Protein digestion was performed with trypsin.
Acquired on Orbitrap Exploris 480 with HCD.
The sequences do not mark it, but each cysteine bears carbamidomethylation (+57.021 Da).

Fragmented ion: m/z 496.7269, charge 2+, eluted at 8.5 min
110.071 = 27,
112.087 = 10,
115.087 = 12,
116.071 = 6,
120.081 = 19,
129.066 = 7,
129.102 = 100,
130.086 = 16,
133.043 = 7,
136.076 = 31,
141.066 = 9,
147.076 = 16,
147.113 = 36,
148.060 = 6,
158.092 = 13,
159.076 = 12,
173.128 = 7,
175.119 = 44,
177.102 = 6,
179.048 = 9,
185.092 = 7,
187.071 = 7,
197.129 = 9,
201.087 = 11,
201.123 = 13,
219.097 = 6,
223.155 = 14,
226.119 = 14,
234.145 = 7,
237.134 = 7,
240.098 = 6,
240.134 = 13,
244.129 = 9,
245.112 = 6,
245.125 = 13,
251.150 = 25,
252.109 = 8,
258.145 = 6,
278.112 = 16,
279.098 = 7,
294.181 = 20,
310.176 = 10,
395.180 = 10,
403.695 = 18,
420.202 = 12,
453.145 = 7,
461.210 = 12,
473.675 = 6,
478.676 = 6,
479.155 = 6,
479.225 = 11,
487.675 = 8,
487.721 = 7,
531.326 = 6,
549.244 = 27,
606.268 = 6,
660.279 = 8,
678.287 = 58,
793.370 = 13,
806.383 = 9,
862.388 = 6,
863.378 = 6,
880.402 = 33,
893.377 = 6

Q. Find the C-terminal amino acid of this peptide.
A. Arginine (R)

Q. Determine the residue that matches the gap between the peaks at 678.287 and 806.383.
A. The gap comes to 128.096. The residue that fits is lysine (K), residue mass 128.095.

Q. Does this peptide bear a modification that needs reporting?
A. No.

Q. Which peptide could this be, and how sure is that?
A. ADKEEMNR
Estimated confidence: secure, 99%
Not ruled out: none found

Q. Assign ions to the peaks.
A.
175.12  y1 +R
420.20  y3 +MN
549.24  y4 +E
678.29  y5 +E
806.38  y6 +K
403.70  y6^2+
461.21  y7^2+ +D
187.07  b2 +AD
158.09  y1-NH3
660.28  y5-H2O
395.18  y6-NH3^2+
159.08  a2
487.72  parent-H2O^2+
112.09  R-NH3 immonium

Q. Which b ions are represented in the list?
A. b2.

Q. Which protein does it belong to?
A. V-type proton ATPase subunit C 1 (ATP6V1C1, P21282), residues 260 to 267.